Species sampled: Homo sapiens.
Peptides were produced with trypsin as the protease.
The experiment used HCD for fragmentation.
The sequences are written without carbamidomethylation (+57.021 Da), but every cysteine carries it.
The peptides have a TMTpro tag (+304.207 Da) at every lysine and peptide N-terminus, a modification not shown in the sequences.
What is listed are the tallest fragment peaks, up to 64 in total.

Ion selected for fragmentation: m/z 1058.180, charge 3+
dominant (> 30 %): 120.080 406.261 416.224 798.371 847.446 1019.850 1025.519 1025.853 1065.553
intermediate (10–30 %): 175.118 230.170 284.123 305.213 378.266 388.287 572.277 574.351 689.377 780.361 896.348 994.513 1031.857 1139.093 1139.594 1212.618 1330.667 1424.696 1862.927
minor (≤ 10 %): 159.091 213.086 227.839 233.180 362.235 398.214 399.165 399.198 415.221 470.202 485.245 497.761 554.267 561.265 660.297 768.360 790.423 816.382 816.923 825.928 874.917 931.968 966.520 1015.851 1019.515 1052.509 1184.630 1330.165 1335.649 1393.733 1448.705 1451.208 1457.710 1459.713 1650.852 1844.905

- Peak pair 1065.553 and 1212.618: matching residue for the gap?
  Between the peaks lies a gap of 147.065, matching phenylalanine (F), for which the residue mass is 147.068.

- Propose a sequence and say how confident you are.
  TPADTGFAFPDWAYKPESS(+79.97)PGSR
Confidence: probable

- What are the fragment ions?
  120.08: imm(F) | 159.09: imm(W) | 175.12: y1 | 213.09: internal-PD | 284.12: internal-PAD | 305.21: whole tag | 378.27: a1 | 398.21: y4-H2O | 399.17: internal-PDW | 399.20: y4-NH3 | 406.26: b1 | 416.22: y4 | 470.20: internal-PDWA | 485.25: y5-H3PO4 | 572.28: y6-H3PO4 | 574.35: b3 | 689.38: b4 | 790.42: b5 | 798.37: y8-H3PO4 | 825.93: y12-H3PO4^2 | 847.45: b6 | 874.92: y12^2 | 896.35: y8 | 931.97: y14-H3PO4^2 | 966.52: a7 | 994.51: b7 | 1025.52: prec-H3PO4^3 | 1025.85: prec-H3PO4^3 13C | 1052.51: prec-NH3^3 | 1065.55: b8 | 1139.09: b15^2 | 1139.59: b15^2 13C | 1184.63: a9 | 1212.62: b9 | 1330.17: b19-H3PO4^2 | 1330.67: b19-H3PO4^2 13C | 1393.73: y10-H3PO4 | 1424.70: b11 | 1650.85: y12-H3PO4 | 1862.93: y14-H3PO4